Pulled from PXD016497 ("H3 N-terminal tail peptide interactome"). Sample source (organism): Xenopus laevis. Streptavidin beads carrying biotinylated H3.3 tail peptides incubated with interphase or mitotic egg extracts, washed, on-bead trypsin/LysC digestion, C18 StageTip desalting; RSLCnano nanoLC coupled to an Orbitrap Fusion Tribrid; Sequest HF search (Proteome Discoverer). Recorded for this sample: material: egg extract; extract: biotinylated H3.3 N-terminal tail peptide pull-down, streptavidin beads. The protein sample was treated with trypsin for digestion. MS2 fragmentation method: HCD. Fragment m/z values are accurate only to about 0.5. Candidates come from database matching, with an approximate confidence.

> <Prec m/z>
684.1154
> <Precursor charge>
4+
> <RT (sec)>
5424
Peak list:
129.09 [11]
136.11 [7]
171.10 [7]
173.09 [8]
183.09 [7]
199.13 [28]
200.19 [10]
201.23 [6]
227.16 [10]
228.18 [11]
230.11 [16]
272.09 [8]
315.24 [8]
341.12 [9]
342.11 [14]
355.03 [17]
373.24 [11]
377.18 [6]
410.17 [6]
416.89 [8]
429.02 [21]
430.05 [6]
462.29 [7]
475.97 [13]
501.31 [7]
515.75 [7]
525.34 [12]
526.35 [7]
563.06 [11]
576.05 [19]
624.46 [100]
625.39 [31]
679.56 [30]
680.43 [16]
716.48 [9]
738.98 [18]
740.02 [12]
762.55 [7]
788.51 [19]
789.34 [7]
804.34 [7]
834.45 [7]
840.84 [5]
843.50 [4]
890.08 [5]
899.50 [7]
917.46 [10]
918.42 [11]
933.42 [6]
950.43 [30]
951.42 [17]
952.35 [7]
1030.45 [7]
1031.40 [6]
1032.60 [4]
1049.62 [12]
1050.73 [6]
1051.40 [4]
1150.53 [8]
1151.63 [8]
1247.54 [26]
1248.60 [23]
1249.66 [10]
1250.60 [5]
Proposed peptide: LLDFGGLSNLQVTQPTVGMNFKTPR
Assignment confidence: near certain
Also possible: nothing close
Monoisotopic mass: 2732.4320 Da; Error: +0.2 ppm; Stretches of unproven order: F4-L7, S8-N9, T13-Q14, G18-M19, N20-F21, P24-R25
Ions assigned:
199.13 a2
227.16 b2
272.09 y2
342.11 b3
355.03 y3-H2O
373.24 y3
475.97 y8 2+
501.31 y4
525.34 y9 2+
576.05 y10 2+
624.46 y11 2+
716.48 b7
738.98 y13 2+
762.55 y6
788.51 y14 2+
899.50 b9-H2O
917.46 b9
933.42 y8-NH3
950.43 y8
951.42 y8 13C
1030.45 b10
1049.62 y9
1050.73 y9 13C
1150.53 y10
1247.54 y11
1248.60 y11 13C